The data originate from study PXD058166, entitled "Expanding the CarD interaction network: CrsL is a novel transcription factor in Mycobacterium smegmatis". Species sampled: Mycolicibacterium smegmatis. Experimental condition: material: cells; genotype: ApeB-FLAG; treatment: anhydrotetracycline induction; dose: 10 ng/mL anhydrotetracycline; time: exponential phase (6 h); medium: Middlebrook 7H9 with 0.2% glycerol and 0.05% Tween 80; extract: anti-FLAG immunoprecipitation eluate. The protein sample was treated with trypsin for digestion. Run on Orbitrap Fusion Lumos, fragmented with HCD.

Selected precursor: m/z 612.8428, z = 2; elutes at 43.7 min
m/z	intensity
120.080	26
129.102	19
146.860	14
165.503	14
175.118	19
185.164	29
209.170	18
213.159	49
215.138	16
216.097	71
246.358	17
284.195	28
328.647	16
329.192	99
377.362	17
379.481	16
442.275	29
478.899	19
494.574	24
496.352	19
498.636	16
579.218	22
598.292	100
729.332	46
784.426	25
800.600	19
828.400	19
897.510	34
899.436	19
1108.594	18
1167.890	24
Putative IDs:
- IVLAVMPGDPGR | confident, 99%
PTMs: none; Formula: C54H93N15O15S; Calculated monoisotopic mass: 1223.6696 Da; Explained intensity: 48%; Cleavages seen: 7 of 11; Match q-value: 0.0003; Order not shown by the fragments: I1-V2, P7-D9, P10-G11
Peak identities: 175.118: y1, 185.164: a2, 213.159: b2, 284.195: VLA internal, 329.192: y3, 496.352: b5, 598.292: y6, 729.332: y7, 828.400: y8, 899.436: y9